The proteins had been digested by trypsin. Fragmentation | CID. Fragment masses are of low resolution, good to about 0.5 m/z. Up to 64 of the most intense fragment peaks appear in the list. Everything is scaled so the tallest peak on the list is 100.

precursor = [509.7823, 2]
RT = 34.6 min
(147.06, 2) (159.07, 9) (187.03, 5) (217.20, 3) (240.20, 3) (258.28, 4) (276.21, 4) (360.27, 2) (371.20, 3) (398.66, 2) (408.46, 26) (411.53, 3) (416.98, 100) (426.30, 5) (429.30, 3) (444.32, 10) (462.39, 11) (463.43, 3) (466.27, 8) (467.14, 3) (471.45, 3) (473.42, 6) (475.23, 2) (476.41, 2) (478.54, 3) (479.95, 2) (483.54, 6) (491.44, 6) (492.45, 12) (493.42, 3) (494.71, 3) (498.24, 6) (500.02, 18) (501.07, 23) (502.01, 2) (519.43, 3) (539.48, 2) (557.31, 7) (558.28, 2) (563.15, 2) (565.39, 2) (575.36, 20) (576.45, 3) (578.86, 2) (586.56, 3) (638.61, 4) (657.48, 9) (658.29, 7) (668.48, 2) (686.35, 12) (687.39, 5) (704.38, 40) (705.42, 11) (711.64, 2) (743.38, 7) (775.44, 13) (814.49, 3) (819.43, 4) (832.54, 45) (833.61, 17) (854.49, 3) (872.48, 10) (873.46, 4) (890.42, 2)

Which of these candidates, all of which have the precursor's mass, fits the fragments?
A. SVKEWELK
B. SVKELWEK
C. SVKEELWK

Answer: B
Tally of matched b and y ions: 9 for A, 13 for B and 10 for C.

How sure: 99%
Assignments: 147.06: y1 | 276.21: y2 | 416.98: y6^2 | 426.30: b4-H2O | 444.32: b4 | 462.39: y3 | 463.43: y3 M+1 | 466.27: y7^2 | 501.07: precursor-H2O^2 | 539.48: b5-H2O | 575.36: y4 | 576.45: y4 M+1 | 686.35: y5-H2O | 704.38: y5 | 705.42: y5 M+1 | 743.38: b6 | 814.49: y6-H2O | 832.54: y6 | 833.61: y6 M+1 | 854.49: b7-H2O | 872.48: b7 | 873.46: b7 M+1